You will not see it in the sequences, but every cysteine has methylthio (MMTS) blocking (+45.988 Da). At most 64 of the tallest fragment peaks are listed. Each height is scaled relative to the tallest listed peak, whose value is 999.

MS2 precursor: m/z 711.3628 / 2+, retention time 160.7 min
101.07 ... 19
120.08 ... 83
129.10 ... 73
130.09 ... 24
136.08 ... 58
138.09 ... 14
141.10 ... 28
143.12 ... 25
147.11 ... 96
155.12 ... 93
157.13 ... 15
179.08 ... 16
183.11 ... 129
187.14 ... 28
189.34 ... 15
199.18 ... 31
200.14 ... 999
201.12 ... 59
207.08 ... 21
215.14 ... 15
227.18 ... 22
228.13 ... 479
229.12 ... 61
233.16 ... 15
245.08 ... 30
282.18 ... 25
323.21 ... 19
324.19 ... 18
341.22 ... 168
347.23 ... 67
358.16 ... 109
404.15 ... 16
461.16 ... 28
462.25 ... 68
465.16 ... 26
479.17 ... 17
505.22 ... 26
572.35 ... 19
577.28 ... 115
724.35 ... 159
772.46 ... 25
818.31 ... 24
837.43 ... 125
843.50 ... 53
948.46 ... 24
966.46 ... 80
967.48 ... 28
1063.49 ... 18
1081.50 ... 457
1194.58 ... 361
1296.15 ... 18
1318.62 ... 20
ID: NLIDELFDDTVK (near certain)
Modified residues: none
Precursor mass error: +1.7 ppm
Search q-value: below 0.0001
Source protein: Probable tubulin--tyrosine ligase PBY1 (PBY1, P38254)
Organism: Saccharomyces cerevisiae
Neutral mass: 1420.711 Da
Fragment ions:
101.07 ... 19 <unknown>
120.08 ... 83 <imm(F)>
129.10 ... 73 <y1-18>
130.09 ... 24 <y1-17>
136.08 ... 58 <unknown>
138.09 ... 14 <unknown>
141.10 ... 28 <unknown>
143.12 ... 25 <unknown>
147.11 ... 96 <y1>
155.12 ... 93 <unknown>
157.13 ... 15 <unknown>
179.08 ... 16 <unknown>
183.11 ... 129 <int(TV-18)>
187.14 ... 28 <unknown>
189.34 ... 15 <unknown>
199.18 ... 31 <int(LI-28)>
200.14 ... 999 <a2>
201.12 ... 59 <int(TV)>
207.08 ... 21 <unknown>
215.14 ... 15 <unknown>
227.18 ... 22 <int(LI)>
228.13 ... 479 <b2>
229.12 ... 61 <int(ID)>
233.16 ... 15 <unknown>
245.08 ... 30 <int(DE)>
282.18 ... 25 <unknown>
323.21 ... 19 <b3-18>
324.19 ... 18 <b3-17>
341.22 ... 168 <b3>
347.23 ... 67 <y3>
358.16 ... 109 <int(IDE)>
404.15 ... 16 <unknown>
461.16 ... 28 <unknown>
462.25 ... 68 <y4>
465.16 ... 26 <unknown>
479.17 ... 17 <int(FDDT)>
505.22 ... 26 <int(DELF)>
572.35 ... 19 <unknown>
577.28 ... 115 <y5>
724.35 ... 159 <y6>
772.46 ... 25 <unknown>
818.31 ... 24 <unknown>
837.43 ... 125 <y7>
843.50 ... 53 <unknown>
948.46 ... 24 <y8-18>
966.46 ... 80 <unknown>
967.48 ... 28 <unknown>
1063.49 ... 18 <y9-18>
1081.50 ... 457 <y9>
1194.58 ... 361 <y10>
1296.15 ... 18 <unknown>
1318.62 ... 20 <unknown>

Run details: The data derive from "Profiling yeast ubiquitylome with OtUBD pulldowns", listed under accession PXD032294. Source species: Saccharomyces cerevisiae. Experimental condition: material: whole cell lysate, affinity pulldown eluate; medium: YPD; time: mid-exponential phase. The sample was digested using trypsin. Spectra from Q Exactive.